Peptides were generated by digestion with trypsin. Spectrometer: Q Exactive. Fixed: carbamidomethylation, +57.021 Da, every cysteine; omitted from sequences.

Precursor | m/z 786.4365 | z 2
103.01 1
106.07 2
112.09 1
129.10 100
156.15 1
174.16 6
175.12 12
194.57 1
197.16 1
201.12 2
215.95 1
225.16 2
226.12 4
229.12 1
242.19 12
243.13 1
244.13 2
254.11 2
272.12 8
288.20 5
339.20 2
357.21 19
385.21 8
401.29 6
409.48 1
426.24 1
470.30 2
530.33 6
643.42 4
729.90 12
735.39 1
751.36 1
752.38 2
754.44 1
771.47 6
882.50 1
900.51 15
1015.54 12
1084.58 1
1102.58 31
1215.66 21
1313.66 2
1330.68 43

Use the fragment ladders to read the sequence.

The precursor at m/z 786.4365, charge 2+, has a neutral mass of 1570.858 Da.

y ions, from the C-terminus, starting at water plus a proton (19.018):
y1 175.12: +156.10 = R
y2 288.20: +113.08 = L/I
y3 401.29: +113.09 = L/I
y4 530.33: +129.04 = E
y5 643.42: +113.09 = L/I
y6 771.47: +128.05 = Q
y7 900.51: +129.04 = E
y8 1015.54: +115.03 = D
y9 1102.58: +87.04 = S
y10 1215.66: +113.08 = L/I
y11 1330.68: +115.02 = D
Remainder from the last y ion to MH+: 241.19 = a gap, perhaps K + L/I

The b series is read from the N-terminus and starts from a proton (1.007):
b2 242.19: +241.18 = a gap, perhaps K + L/I
b3 357.21: +115.02 = D
b4 470.30: +113.09 = L/I

These singly charged ions give only part of the sequence: (241.18 Da)DLSDEQLELLR. Leu and Ile weigh the same, so both are written L.

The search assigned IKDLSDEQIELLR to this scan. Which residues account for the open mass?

241.18 Da is IK, whose residues add up to 241.179.
The peptide's calculated mass is 1570.857 Da.

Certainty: 99%
Interpreted peaks: 112.09 (immonium R-NH3), 175.12 (y1), 201.12 (LS internal), 225.16 (b2-NH3), 229.12 (DL internal), 242.19 (b2), 243.13 (IE internal), 244.13 (KD internal), 288.20 (y2), 339.20 (b3-H2O), 357.21 (b3), 401.29 (y3), 470.30 (b4), 530.33 (y4), 643.42 (y5), 729.90 (y12(2+)), 771.47 (y6), 882.50 (y7-H2O), 900.51 (y7), 1015.54 (y8), 1102.58 (y9), 1215.66 (y10), 1313.66 (y11-NH3), 1330.68 (y11)